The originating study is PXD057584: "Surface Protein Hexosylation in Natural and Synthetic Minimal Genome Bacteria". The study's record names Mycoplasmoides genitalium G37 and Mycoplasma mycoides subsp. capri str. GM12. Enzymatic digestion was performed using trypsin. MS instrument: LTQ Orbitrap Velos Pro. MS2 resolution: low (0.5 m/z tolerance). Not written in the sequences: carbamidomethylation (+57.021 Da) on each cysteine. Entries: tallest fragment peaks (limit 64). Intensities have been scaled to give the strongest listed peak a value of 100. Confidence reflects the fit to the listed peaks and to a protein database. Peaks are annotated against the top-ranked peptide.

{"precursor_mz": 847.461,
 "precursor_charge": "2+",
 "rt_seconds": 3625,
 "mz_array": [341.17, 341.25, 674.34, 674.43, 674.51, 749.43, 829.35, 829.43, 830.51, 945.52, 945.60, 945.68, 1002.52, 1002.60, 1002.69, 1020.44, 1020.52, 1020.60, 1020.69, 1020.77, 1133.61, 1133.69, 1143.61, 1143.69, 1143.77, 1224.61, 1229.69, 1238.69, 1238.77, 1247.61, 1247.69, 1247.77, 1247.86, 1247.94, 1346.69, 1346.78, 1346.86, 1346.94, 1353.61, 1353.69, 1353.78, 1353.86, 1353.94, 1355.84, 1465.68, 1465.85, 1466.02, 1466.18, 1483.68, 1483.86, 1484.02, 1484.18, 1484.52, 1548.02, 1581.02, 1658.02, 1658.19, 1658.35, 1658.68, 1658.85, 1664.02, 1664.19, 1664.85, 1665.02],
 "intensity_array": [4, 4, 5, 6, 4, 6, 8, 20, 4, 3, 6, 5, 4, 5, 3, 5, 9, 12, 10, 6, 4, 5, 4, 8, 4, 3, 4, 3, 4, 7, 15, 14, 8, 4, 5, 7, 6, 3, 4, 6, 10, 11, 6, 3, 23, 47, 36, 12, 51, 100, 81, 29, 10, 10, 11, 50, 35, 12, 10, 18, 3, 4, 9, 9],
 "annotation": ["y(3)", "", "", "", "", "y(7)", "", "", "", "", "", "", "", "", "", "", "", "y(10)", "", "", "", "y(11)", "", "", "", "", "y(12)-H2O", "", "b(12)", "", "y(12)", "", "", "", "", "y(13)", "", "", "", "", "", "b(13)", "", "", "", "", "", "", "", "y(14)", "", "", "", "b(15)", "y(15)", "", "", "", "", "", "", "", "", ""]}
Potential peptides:
* LPHVNIGTIGHVDHGK, 0.99
Calculated mass: 1692.9060 Da
Cleavages seen: 10 of 15
Source protein: Elongation factor Tu (tuf, Q6MU81)
Location: 10-25
Precursor neutral mass: 1692.907 Da
Peptide ends: one end was not made by the enzyme
Stretches of unproven order: G7-I9, G10-V12, H14-G15